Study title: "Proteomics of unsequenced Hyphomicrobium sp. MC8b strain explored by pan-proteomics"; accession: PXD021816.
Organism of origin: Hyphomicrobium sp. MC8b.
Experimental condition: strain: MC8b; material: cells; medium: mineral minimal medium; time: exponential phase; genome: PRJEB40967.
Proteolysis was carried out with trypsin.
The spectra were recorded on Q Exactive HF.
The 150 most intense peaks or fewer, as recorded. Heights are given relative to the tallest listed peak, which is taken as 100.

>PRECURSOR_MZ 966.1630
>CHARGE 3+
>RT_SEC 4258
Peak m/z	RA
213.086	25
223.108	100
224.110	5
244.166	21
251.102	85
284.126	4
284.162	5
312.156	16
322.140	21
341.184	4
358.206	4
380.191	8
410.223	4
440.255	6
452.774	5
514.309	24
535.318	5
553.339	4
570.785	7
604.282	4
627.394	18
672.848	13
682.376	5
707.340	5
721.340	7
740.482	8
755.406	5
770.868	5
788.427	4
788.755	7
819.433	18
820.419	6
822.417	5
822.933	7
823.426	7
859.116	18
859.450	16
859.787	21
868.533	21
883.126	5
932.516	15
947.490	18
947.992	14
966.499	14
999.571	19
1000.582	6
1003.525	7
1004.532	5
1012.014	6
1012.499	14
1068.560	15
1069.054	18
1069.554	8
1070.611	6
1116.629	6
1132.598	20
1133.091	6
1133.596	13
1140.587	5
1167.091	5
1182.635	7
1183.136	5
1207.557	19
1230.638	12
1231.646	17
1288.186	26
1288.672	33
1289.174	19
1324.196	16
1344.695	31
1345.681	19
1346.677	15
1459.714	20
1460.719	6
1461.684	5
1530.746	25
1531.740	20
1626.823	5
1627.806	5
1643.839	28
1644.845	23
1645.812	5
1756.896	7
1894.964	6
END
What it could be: {"SYAPDVKLEHILADNC[Carbamidomethyl]AMQLIRNPK": "confident, 99%"}
Mods: carbamidomethylation on C16
Chemical formula: C126H206N36O38S2
Theoretical neutral mass: 2895.4735 Da
Precursor mass error: -2.2 ppm
Bonds covered: 20 of 24
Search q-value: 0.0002
Observed mass: 2895.467 Da
Residues whose order the peaks leave open: S1-Y2, P4-V6, P24-K25
What each peak is:
213.09,internal PD
223.11,a2+
224.11,a2+ isotope
244.17,y2+
251.10,b2+
284.13,internal APD
312.16,internal PDV
322.14,b3+
341.18,y3-NH3+
358.21,y3+
380.19,internal LEH
514.31,y4+
570.79,b10++
627.39,y5+
672.85,y11++
682.38,internal PDVKLE
740.48,y6+
822.42,y14++
859.12,y22+++
859.45,y22+++ isotope
859.79,y22+++ 2nd isotope
868.53,y7+
947.49,y16++
947.99,y16++ isotope
999.57,y8+
1000.58,y8+ isotope
1003.53,b9+
1004.53,b9+ isotope
1012.01,y17++
1068.56,y18++
1069.05,y18++ isotope
1069.55,y18++ 2nd isotope
1070.61,y9+
1132.60,y19++
1133.09,y19++ isotope
1133.60,y19++ 2nd isotope
1140.59,b10+
1230.64,y10+
1231.65,y10+ isotope
1288.19,y22++
1344.70,y11+
1459.71,y12+
1460.72,y12+ isotope
1530.75,y13+
1531.74,y13+ isotope
1626.82,y14-NH3+
1643.84,y14+
1644.85,y14+ isotope
1756.90,y15+